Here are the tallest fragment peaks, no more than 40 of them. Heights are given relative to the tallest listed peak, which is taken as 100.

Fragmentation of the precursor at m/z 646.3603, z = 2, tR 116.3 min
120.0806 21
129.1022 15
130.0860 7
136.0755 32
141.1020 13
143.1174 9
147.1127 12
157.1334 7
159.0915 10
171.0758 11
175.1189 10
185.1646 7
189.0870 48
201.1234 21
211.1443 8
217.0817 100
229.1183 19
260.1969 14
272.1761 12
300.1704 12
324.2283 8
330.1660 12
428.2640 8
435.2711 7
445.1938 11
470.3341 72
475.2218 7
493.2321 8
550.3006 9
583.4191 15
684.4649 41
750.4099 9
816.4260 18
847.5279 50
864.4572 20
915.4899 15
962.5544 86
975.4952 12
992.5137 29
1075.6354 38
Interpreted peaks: b2 at 217.0817, y8 at 962.5544, y4 at 470.3341, y7 at 847.5279, a2 at 189.0870, y6 at 684.4649, y9 at 1075.6354, imm(Y) at 136.0755, internal-ID-CO at 201.1234, internal-ID at 229.1183, y5 at 583.4191, y1-H2O at 129.1022, y2 at 260.1969, y1 at 147.1127, b3 at 330.1660, b4 at 445.1938, internal-LPI at 324.2283, internal-LP at 211.1443, internal-IDYT at 493.2321, y1-NH3 at 130.0860
Putative peptide: SEIDYTLPILK [high, 99%]
Precursor error: -0.8 ppm
Share of listed intensity explained: 72%
Backbone bonds with an ion: 8 of 10
Order not shown by the fragments: S1-E2, P8-I9
Looks chimeric with: LWQNTVDLFR, 2+, precursor 646.34. Ions: y1 at 175.1189, b2 at 300.1704, y3 at 435.2711, y4 at 550.3006, y6 at 750.4099, y7 at 864.4572, y8 at 992.5137

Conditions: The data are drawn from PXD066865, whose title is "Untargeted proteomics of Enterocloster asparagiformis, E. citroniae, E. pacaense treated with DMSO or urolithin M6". The sample: material: cell lysate; treatment: vehicle (DMSO); time: 4 h. Protease for the digest: trypsin. Instrument = Orbitrap Fusion.